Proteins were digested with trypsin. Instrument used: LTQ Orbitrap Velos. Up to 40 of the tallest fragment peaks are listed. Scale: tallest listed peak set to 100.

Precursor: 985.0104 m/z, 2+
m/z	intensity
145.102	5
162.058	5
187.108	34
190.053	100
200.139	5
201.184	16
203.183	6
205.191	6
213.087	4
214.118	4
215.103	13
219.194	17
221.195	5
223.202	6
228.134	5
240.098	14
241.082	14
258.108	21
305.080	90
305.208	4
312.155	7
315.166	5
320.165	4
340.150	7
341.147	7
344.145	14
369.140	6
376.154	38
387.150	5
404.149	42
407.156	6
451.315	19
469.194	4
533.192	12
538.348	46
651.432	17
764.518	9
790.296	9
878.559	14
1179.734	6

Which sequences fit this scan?
(ac)-M(ox)DVEQETTVNLISK(itraq8)
How sure: near certain, 99%

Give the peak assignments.
162.06 a1; 187.11 int DV-CO; 190.05 b1; 200.14 int NL-CO; 214.12 int VN; 215.10 int DV; 228.13 int NL; 240.10 int EQ-H2O; 241.08 b2-CH4SO; 258.11 int EQ; 305.08 b2; 315.17 int TVN; 340.15 b3-CH4SO; 344.15 int DVE; 369.14 int EQE-H2O; 376.15 a3; 387.15 int EQE; 404.15 b3; 451.32 y1; 469.19 b4-CH4SO; 533.19 b4; 538.35 y2; 651.43 y3; 764.52 y4; 790.30 b6; 878.56 y5; 1179.73 y8